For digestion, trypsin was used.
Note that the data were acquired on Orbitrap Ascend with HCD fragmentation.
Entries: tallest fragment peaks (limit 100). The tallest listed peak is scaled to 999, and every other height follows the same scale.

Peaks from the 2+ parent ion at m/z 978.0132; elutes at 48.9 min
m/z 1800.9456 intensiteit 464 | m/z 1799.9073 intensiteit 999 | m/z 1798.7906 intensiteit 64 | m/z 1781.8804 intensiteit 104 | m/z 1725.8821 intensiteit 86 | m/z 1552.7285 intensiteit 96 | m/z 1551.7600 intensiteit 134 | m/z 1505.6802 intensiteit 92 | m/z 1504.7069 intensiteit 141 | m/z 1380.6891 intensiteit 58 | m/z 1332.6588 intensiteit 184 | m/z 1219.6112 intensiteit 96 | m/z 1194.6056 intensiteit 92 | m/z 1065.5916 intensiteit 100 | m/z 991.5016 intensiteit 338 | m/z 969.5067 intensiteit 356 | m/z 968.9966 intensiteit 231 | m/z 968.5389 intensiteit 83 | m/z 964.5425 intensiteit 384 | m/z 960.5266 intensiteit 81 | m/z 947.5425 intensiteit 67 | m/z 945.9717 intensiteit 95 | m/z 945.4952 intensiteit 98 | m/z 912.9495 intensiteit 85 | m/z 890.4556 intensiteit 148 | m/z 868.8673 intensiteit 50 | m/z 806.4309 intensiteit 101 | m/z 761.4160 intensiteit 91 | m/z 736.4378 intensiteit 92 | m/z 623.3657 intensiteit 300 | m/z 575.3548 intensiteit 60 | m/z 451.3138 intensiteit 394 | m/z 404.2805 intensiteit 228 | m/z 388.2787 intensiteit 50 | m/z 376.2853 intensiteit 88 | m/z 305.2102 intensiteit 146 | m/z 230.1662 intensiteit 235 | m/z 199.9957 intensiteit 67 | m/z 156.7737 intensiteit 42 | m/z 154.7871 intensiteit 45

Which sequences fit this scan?
[+304.2071]-VGNGEETPMIGDK[+304.2071], probability 99%

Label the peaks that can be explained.
376.2853 -> a1, 404.2805 -> b1, 451.3138 -> y1, 575.3548 -> b3, 623.3657 -> y3, 736.4378 -> y4, 761.4160 -> b5, 890.4556 -> b6, 964.5425 -> y6, 969.5067 -> precursor-NH3 2+, 991.5016 -> b7, 1065.5916 -> y7, 1219.6112 -> b9, 1332.6588 -> b10, 1380.6891 -> y10, 1504.7069 -> b12, 1551.7600 -> y12

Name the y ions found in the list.
y1, y3, y4, y6, y7, y10 and y12.

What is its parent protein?
Peptidyl-prolyl cis-trans isomerase FKBP5 (FKBP5, Q13451, Homo sapiens), residues 40 to 52.

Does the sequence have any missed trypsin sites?
Zero missed sites.

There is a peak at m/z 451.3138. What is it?
It is y1 at m/z 451.3138: the last residue (K), charge 1+.